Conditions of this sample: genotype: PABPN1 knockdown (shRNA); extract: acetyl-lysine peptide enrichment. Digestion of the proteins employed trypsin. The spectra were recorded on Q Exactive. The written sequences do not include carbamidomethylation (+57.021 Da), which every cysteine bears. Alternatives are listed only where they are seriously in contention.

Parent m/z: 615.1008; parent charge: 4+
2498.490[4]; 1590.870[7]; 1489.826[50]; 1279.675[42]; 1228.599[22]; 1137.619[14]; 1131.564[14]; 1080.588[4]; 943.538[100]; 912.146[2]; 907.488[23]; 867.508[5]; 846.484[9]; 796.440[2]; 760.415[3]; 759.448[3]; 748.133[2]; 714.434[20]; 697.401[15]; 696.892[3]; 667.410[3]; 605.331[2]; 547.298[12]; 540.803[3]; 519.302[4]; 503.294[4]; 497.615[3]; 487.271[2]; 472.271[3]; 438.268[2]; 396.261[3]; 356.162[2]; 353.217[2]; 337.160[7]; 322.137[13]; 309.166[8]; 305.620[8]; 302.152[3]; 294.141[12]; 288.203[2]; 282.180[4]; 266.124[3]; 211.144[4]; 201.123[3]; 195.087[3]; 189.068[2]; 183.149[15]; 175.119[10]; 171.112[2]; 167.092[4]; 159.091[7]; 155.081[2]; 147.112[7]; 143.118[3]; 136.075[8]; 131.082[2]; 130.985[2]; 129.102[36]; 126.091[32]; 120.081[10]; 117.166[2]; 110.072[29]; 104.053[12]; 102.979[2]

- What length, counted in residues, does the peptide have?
  23 residues.

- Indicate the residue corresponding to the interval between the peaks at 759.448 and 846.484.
  A residue mass of 87.032, that of serine (S), matches the observed gap of 87.036.

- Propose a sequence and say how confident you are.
  MGLKGPLK[Acetyl]TPIAAGHPSMNLLLR, 99%

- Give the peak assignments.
  y1 at 175.119, y2 at 288.203, y6 at 759.448, y7 at 846.484, y8 at 943.538, y8^2+ at 472.271, y9 at 1080.588, y9^2+ at 540.803, y10 at 1137.619, y12 at 1279.675, y13^2+ at 696.892, y14 at 1489.826, y15 at 1590.870, b2 at 189.068, b3 at 302.152, b5 at 487.271, b7 at 697.401, b8 at 867.508, internal GP at 155.081, internal GH-CO at 167.092, internal GL at 171.112, internal PL-CO at 183.149, internal GH at 195.087, internal PL at 211.144, internal AGH at 266.124, internal PIA at 282.180, internal AAGH at 337.160, internal PIAA at 353.217, internal LKGP at 396.261, internal GPLK[Acetyl] at 438.268, internal PIAAGH at 547.298, Imm-M at 104.053, Imm-H at 110.072, Imm-K(ac)-NH3 at 126.091, Imm-K(ac) at 143.118